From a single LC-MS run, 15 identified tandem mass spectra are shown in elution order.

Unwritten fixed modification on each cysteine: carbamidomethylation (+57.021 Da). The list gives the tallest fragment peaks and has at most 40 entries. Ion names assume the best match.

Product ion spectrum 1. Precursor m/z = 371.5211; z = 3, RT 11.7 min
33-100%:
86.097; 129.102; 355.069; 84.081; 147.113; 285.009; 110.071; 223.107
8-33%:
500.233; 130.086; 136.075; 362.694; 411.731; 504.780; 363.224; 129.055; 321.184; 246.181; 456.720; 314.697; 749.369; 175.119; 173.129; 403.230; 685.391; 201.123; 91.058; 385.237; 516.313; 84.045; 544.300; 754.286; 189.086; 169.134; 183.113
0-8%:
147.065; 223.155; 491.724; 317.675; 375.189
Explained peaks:
  147.113 y1
  246.181 y2
  317.675 y5^2
  749.369 y6
  375.189 y6^2
  456.720 y7^2
  500.233 y8^2
  201.123 b2
  129.102 y1-H2O
  130.086 y1-NH3
  491.724 y8-NH3^2
  183.113 b2-H2O
  173.129 a2
  84.081 imm K-NH3
  86.097 imm L/I
  110.071 imm H
  136.075 imm Y
First choice: LSYDHNHVK
Match confidence: 99%
Modifications: none; Elemental formula: C49H73N15O15; Theoretical neutral mass: 1111.5411 Da; Intensity explained: 55%; Stretches of unproven order: H5-H7

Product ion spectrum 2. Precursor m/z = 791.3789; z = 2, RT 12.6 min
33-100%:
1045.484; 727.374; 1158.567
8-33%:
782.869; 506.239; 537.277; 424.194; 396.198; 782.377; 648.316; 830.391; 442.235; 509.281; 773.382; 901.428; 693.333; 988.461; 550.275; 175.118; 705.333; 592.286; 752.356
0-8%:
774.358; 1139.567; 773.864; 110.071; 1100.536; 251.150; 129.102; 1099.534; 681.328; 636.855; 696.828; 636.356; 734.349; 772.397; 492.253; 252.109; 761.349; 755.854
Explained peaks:
  175.118 y1
  592.286 y5
  693.333 y6
  830.391 y7
  901.428 y8
  988.461 y9
  1045.484 y10
  1158.567 y11
  648.316 y12^2
  705.333 y13^2
  755.854 y14^2
  424.194 b4
  537.277 b5
  681.328 b7
  696.828 y13-NH3^2
  734.349 b8-H2O
  396.198 a4
  509.281 a5
  782.377 precursor-H2O^2
  782.869 precursor-NH3^2
  251.150 HL internal
  252.109 NH internal
  110.071 imm H
First choice: ATNHLGSAHTSACVR
Match confidence: 99%
Modifications: only the fixed ones; Elemental formula: C63H104N24O22S; Theoretical neutral mass: 1580.7478 Da; Intensity explained: 70%; Stretches of unproven order: S11-V14

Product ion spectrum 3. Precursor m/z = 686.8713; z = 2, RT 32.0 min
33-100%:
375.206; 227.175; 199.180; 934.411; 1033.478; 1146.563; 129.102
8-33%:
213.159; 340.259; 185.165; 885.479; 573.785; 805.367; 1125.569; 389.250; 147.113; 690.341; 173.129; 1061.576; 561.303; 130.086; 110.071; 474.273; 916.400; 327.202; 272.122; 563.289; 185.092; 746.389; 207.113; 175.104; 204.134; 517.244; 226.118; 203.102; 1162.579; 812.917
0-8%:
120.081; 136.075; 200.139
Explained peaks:
  147.113 y1
  204.134 y2
  389.250 y4
  561.303 y6
  690.341 y7
  805.367 y8
  934.411 y9
  1033.478 y10
  517.244 y10^2
  1146.563 y11
  573.785 y11^2
  227.175 b2
  340.259 b3
  129.102 y1-H2O
  130.086 y1-NH3
  916.400 y9-H2O
  199.180 a2
  185.165 IV-CO internal
  213.159 IV internal
First choice: LIIVEDEGDGKGK
Match confidence: 99%
Modifications: none; Elemental formula: C59H101N15O22; Theoretical neutral mass: 1371.7246 Da; Intensity explained: 67%; Source protein: Laminin subunit alpha (A0A7M7Q8R6); Protein positions: 2785-2797; Stretches of unproven order: G8-D9, G10-K11

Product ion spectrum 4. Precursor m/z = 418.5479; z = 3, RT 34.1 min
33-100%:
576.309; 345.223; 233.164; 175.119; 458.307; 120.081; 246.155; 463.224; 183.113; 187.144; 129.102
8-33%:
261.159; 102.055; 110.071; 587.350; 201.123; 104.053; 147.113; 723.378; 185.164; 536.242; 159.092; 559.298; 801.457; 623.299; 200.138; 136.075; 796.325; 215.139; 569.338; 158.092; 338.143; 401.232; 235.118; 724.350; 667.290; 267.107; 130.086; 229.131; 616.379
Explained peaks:
  175.119 y1
  246.155 y2
  345.223 y3
  458.307 y4
  587.350 y5
  536.242 b5
  667.290 b6
  796.325 b7
  158.092 y1-NH3
  229.131 y2-NH3
  569.338 y5-H2O
  338.143 HEA internal
  102.055 imm E
  104.053 imm M
  110.071 imm H
First choice: TPHEAMELVAR
Match confidence: 99%
Modifications: none; Elemental formula: C53H88N16O17S; Theoretical neutral mass: 1252.6234 Da; Intensity explained: 40%; Source protein: Protein kinase domain-containing protein (100117808, A0A7M7M2H8); Protein positions: 360-370; Stretches of unproven order: T1-A5

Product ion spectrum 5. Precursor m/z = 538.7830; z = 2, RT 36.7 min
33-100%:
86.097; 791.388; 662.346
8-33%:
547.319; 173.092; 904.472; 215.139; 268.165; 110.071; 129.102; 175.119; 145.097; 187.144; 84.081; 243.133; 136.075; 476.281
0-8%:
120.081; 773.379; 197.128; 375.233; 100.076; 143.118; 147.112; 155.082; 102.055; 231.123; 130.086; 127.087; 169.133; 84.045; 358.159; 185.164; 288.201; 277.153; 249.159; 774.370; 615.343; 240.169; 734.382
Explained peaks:
  175.119 y1
  288.201 y2
  375.233 y3
  476.281 y4
  547.319 y5
  662.346 y6
  791.388 y7
  904.472 y8
  173.092 b2
  773.379 y7-H2O
  155.082 b2-H2O
  268.165 b3-H2O
  145.097 a2
  187.144 TI-CO internal
  197.128 TI-H2O internal
  215.139 TI internal
  243.133 IE internal
  358.159 IED internal
  84.045 imm E-H2O
  86.097 imm L/I
  102.055 imm E
First choice: ATIEDATSIR
Match confidence: 99%
Modifications: none; Elemental formula: C44H77N13O18; Theoretical neutral mass: 1075.5510 Da; Intensity explained: 77%; Source protein: Microtubule-actin cross-linking factor 1 (A0A7M7Q4I4); Protein positions: 7397-7406; Stretches of unproven order: A1-T2

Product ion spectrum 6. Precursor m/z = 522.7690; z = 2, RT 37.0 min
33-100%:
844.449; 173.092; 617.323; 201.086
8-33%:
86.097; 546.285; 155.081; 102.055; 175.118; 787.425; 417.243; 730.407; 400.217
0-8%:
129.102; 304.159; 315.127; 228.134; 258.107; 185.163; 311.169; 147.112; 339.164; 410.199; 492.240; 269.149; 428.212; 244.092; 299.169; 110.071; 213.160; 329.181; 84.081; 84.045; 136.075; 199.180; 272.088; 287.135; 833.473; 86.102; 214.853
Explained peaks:
  175.118 y1
  304.159 y2
  417.243 y3
  546.285 y4
  617.323 y5
  730.407 y6
  787.425 y7
  844.449 y8
  201.086 b2
  258.107 b3
  315.127 b4
  428.212 b5
  287.135 y2-NH3
  400.217 y3-NH3
  410.199 b5-H2O
  173.092 a2
  228.134 GGL internal
  244.092 EGG internal
  299.169 GGLA internal
  84.045 imm E-H2O
  86.097 imm L/I
  102.055 imm E
First choice: AEGGLAEIER
Match confidence: 99%
Modifications: none; Elemental formula: C43H73N13O17; Theoretical neutral mass: 1043.5247 Da; Intensity explained: 85%; Source protein: Glutamine synthetase (A0A7M7IQ76); Protein positions: 271-280; Stretches of unproven order: A1-E2

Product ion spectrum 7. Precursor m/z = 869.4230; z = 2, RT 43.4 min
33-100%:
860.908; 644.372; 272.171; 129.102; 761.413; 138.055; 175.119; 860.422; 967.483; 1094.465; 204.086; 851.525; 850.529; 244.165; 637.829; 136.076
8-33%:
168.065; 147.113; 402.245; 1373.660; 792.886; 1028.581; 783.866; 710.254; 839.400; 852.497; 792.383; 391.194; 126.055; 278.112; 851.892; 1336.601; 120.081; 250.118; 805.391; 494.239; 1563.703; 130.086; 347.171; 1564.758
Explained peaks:
  175.119 y1
  402.245 y3
  644.372 y5
  1028.581 y8
  637.829 y10^2
  792.383 y13^2
  710.254 b7
  1094.465 b10
  1336.601 b12
  783.866 y13-NH3^2
  860.908 precursor-NH3^2
  792.886 y13^2 isotope
First choice: GPHGDMDRLDLEINR
Match confidence: 90%
Modifications: none; Elemental formula: C71H116N24O25S; Theoretical neutral mass: 1736.8264 Da; Intensity explained: 34%; Source protein: Microtubule-actin cross-linking factor 1 (A0A7M7Q4I4); Protein positions: 1156-1170; Stretches of unproven order: G1-P2, H3-D5, M6-D7, R8-D10, L11-E12, I13-N14

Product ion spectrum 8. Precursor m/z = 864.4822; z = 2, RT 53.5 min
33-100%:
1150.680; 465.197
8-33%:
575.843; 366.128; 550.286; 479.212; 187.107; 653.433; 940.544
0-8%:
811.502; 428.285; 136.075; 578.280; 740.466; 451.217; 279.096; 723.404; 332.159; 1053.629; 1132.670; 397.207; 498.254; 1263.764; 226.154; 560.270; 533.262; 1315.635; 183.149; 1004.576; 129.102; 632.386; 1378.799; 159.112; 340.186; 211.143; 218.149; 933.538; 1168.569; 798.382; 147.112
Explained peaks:
  147.112 y1
  218.149 y2
  428.285 y4
  653.433 y6
  740.466 y7
  811.502 y8
  940.544 y9
  1053.629 y10
  1150.680 y11
  575.843 y11^2
  1263.764 y12
  632.386 y12^2
  1378.799 y13
  187.107 b2
  465.197 b4
  578.280 b5
  129.102 y1-H2O
  1132.670 y11-H2O
  332.159 b3-H2O
  560.270 b5-H2O
  159.112 a2
  550.286 a5
  183.149 IP-CO internal
  211.143 IP internal
  226.154 PK internal
  279.096 YD internal
  340.186 PIE internal
  366.128 SYD internal
  479.212 SYDI internal
  498.254 PIEAS internal
  136.075 imm Y
First choice: VSYDIPIEASPKPIAK
Match confidence: 99%
Modifications: none; Elemental formula: C80H130N18O24; Theoretical neutral mass: 1726.9505 Da; Intensity explained: 91%; Stretches of unproven order: V1-S2, P11-K12, P13-I14

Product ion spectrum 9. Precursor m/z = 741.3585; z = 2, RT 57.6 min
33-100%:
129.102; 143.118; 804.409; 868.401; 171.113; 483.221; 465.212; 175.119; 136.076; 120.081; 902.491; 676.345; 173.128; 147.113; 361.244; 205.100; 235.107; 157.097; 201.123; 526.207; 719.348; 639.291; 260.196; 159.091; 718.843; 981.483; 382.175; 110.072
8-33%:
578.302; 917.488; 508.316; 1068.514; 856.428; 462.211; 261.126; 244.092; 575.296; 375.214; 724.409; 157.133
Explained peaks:
  175.119 y1
  526.207 y4
  639.291 y5
  868.401 y7
  981.483 y8
  1068.514 y9
  171.113 b2
  462.211 y4-CH4SO
  575.296 y5-CH4SO
  676.345 y6-CH4SO
  917.488 y8-CH4SO
  483.221 b5-H2O
  143.118 a2
First choice: GLENSLQTLM[+15.9949]M[+15.9949]GR
Match confidence: 99%
Modifications: oxidation on M10 and oxidation on M11; Elemental formula: C59H104N18O22S2; Theoretical neutral mass: 1480.7014 Da; Intensity explained: 36%; Stretches of unproven order: G1-L2, E3-N4, Q7-T8, M10-G12

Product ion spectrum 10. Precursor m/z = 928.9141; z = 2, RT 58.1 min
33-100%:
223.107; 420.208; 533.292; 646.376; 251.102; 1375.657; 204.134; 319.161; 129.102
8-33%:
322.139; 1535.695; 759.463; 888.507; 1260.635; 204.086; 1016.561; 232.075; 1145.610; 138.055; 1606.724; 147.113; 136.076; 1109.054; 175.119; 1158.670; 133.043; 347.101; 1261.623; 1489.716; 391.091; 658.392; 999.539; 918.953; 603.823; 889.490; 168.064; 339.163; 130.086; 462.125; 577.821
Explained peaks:
  147.113 y1
  204.134 y2
  319.161 y3
  420.208 y4
  533.292 y5
  646.376 y6
  759.463 y7
  888.507 y8
  1016.561 y9
  1145.610 y10
  1260.635 y11
  1375.657 y12
  1535.695 y13
  1606.724 y14
  251.102 b2
  322.139 b3
  129.102 y1-H2O
  130.086 y1-NH3
  999.539 y9-NH3
  223.107 a2
  232.075 AC internal
  347.101 ACD internal
  391.091 CDD internal
  462.125 ACDD internal
  133.043 imm C(cam)
  136.076 imm Y
First choice: SYACDDEQEILLTDGK
Match confidence: 99%
Modifications: only the fixed ones; Elemental formula: C77H121N19O32S; Theoretical neutral mass: 1855.8146 Da; Intensity explained: 82%; Source protein: Lysosome-associated membrane glycoprotein 2-like luminal domain-containing protein (A0A7M7Q926); Protein positions: 251-266; Stretches of unproven order: S1-Y2

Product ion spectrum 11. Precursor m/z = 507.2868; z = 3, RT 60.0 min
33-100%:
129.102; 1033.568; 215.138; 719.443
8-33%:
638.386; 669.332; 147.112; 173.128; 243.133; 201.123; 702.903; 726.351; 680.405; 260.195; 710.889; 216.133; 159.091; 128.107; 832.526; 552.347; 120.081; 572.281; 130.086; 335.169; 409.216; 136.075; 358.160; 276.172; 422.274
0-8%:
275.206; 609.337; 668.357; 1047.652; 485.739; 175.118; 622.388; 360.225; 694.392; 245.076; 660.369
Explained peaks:
  147.112 y1
  260.195 y2
  609.337 y4
  1033.568 y8
  660.369 y11^2
  710.889 y12^2
  201.123 b2
  129.102 y1-H2O
  130.086 y1-NH3
  173.128 a2
  136.075 imm Y
  159.091 imm W
First choice: VTGTKPIDVYWLK
Match confidence: 99%
Modifications: none; Elemental formula: C73H114N16O19; Theoretical neutral mass: 1518.8446 Da; Intensity explained: 43%; Stretches of unproven order: G3-K5, P6-V9, Y10-W11
Likely also present: IEDLSKLPSIFKK, 3+, precursor 506.64. Ions: b2 243.133, y2 275.206, b3 358.160, y3 422.274, y5 622.388, y6 719.443, y7 832.526, y9 1047.652

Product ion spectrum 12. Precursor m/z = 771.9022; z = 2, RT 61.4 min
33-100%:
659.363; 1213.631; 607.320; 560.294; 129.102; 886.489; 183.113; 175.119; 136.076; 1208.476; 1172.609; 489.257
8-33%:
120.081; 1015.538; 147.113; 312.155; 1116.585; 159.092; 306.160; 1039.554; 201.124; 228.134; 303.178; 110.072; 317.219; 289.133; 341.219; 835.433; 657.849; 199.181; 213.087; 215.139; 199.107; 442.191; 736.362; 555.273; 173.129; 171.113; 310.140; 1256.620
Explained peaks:
  175.119 y1
  303.178 y2
  489.257 y3
  560.294 y4
  659.363 y5
  886.489 y7
  1015.538 y8
  1116.585 y9
  1213.631 y10
  607.320 y10^2
  201.124 b2
  183.113 b2-H2O
  312.155 b3-H2O
  173.129 a2
  171.113 VA internal
  199.107 PT internal
  228.134 NI internal
  442.191 PTEN internal
  159.092 imm W
First choice: LSEPTENIVAWQR
Match confidence: 99%
Modifications: none; Elemental formula: C68H107N19O22; Theoretical neutral mass: 1541.7838 Da; Intensity explained: 59%; Source protein: Ubiquinone biosynthesis monooxygenase COQ6, mitochondrial (coq6, A0A7M7HBI9); Protein positions: 243-255; Stretches of unproven order: L1-S2, N7-I8

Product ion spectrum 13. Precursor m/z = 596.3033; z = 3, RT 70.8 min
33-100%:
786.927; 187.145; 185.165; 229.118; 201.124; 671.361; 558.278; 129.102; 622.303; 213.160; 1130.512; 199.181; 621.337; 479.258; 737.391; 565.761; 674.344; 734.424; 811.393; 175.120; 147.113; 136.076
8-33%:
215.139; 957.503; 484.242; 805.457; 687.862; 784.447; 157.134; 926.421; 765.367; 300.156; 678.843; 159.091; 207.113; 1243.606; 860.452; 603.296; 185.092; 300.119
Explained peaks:
  175.120 y1
  603.296 y4
  674.344 y5
  811.393 y6
  926.421 y7
  1130.512 y9
  565.761 y9^2
  1243.606 y10
  622.303 y10^2
  678.843 y11^2
  229.118 b2
  201.124 a2
  159.091 imm W
First choice: IDTTLLGFDHANWQR
Match confidence: 99%
Modifications: none; Elemental formula: C80H119N23O24; Theoretical neutral mass: 1785.8798 Da; Intensity explained: 31%; Stretches of unproven order: I1-D2, G7-F8, N12-Q14

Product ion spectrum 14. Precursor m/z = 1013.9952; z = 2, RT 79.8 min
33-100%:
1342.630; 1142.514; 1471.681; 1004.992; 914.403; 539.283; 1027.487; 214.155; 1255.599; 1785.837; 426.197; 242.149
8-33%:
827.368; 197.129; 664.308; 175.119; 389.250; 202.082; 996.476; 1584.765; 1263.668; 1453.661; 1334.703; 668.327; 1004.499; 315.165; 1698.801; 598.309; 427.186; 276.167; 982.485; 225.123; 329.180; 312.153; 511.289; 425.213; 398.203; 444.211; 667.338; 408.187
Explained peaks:
  175.119 y1
  276.167 y2
  389.250 y3
  664.308 y5
  827.368 y6
  914.403 y7
  1027.487 y8
  1142.514 y9
  1255.599 y10
  1342.630 y11
  1471.681 y12
  1584.765 y13
  1698.801 y14
  1785.837 y15
  242.149 b2
  329.180 b3
  1453.661 y12-H2O
  225.123 b2-NH3
  312.153 b3-NH3
  425.213 b4-H2O
  426.197 b4-NH3
  539.283 b5-NH3
  667.338 b6-H2O
  668.327 b6-NH3
  982.485 b9-H2O
  214.155 a2
  1004.992 precursor-H2O^2
  202.082 SN internal
  315.165 LSN internal
  444.211 SNLE internal
First choice: QLSNLESLDLSYCDITR
Match confidence: 99%
Modifications: only the fixed ones; Elemental formula: C85H139N23O32S; Theoretical neutral mass: 2025.9677 Da; Intensity explained: 87%; Source protein: Uncharacterized protein (A0A7M7QQB5); Protein positions: 514-530; Stretches of unproven order: Q1-L2, C13-D14

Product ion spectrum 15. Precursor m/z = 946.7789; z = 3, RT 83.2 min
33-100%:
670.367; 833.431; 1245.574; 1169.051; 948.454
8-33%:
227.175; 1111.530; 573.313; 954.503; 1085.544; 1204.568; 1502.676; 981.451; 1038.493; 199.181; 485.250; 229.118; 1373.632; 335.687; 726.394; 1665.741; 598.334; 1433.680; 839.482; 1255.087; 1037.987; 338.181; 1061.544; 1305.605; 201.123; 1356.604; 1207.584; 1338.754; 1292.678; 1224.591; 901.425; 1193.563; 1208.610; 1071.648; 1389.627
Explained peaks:
  573.313 y5
  670.367 y6
  335.687 y6^2
  833.431 y7
  948.454 y8
  1061.544 y9
  1433.680 y12
  901.425 y15^2
  981.451 y16^2
  1037.987 y17^2
  1111.530 y18^2
  1169.051 y19^2
  1204.568 y20^2
  1255.087 y21^2
  1305.605 y22^2
  229.118 b2
  1193.563 b10
  201.123 a2
  1038.493 y17^2 isotope
First choice: LDTTADFICRPDWGEIDYPPPFGR
Match confidence: 99%
Modifications: only the fixed ones; Elemental formula: C129H184N32O39S; Theoretical neutral mass: 2837.3119 Da; Intensity explained: 57%; Source protein: ATP-citrate synthase (100119651, A0A7M7H182); Protein positions: 221-244; Stretches of unproven order: L1-D2, P11-D12, W13-E15, P20-R24
Likely also present: ILYEQCMDLQLFYR, 2+, precursor 946.46. Ions: b2 227.175, y2 338.181, y3 485.250, y4 598.334, y5 726.394, y6 839.482, y7 954.503, y8 1085.544, y9 1245.574, y10 1373.632, y11 1502.676, y12 1665.741

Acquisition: Species: Nasonia vitripennis. Proteins were subjected to digestion with trypsin. Spectrometer: Q Exactive HF.